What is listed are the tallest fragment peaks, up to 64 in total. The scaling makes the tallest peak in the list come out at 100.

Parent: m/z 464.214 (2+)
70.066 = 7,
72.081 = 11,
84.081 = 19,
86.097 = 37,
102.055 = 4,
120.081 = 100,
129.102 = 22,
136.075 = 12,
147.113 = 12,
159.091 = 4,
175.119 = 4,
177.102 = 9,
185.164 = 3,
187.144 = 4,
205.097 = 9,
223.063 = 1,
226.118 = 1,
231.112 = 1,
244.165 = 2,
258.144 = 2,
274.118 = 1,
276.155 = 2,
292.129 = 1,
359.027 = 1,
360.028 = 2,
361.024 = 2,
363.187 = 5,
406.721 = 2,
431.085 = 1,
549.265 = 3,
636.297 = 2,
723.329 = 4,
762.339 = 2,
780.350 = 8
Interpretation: FGSSWSEK
Confidence: 99%
Not ruled out: nothing close
Bond coverage: 7 of 7
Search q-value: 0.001
Observed mass: 926.413 Da
Stretches of unproven order: none
Matched peaks: 84.081 -> imm(K-NH3), 102.055 -> imm(E), 120.081 -> imm(F), 129.102 -> y1-H2O+, 147.113 -> y1+, 159.091 -> imm(W), 177.102 -> a2+, 205.097 -> b2+, 258.144 -> y2-H2O+, 274.118 -> b3-H2O+, 276.155 -> y2+, 292.129 -> b3+, 363.187 -> y3+, 549.265 -> y4+, 636.297 -> y5+, 723.329 -> y6+, 762.339 -> y7-H2O+, 780.350 -> y7+

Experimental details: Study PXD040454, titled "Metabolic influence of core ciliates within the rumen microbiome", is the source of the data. Derived from Capra hircus. Rumen fluid bead-beaten in SDS/DTT lysis buffer, short SDS-PAGE clean-up, in-gel trypsin digestion, C18 ZipTip; nano-LC-MS/MS on Q Exactive HF, label-free quantification (FragPipe/MSFragger, IonQuant). Sample details: material: rumen fluid. The digestion used trypsin. Analysis was carried out on Q Exactive HF.